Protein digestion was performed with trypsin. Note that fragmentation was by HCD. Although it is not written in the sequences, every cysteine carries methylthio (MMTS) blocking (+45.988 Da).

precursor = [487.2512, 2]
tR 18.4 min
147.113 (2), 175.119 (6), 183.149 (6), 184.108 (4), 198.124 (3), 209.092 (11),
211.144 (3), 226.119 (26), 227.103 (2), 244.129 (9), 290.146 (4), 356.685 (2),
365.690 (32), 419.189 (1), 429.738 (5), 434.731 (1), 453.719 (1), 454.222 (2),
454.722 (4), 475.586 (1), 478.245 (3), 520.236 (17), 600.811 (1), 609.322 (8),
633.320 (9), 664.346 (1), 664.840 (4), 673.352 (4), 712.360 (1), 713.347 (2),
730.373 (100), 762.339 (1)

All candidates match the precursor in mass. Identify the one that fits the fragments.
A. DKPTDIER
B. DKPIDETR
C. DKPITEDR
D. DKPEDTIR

Candidate C: DKPITEDR.

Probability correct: 0.99
Ions assigned:
y1	175.119
int. PI-28	183.149
int. PI	211.144
b2-18	226.119
b2-17	227.103
b2	244.129
y2	290.146
y6-18^2	356.685
y6^2	365.690
y3	419.189
y7^2	429.738
parent-18^2	478.245
y4	520.236
y5	633.320
y6-18	712.360
y6-17	713.347
y6	730.373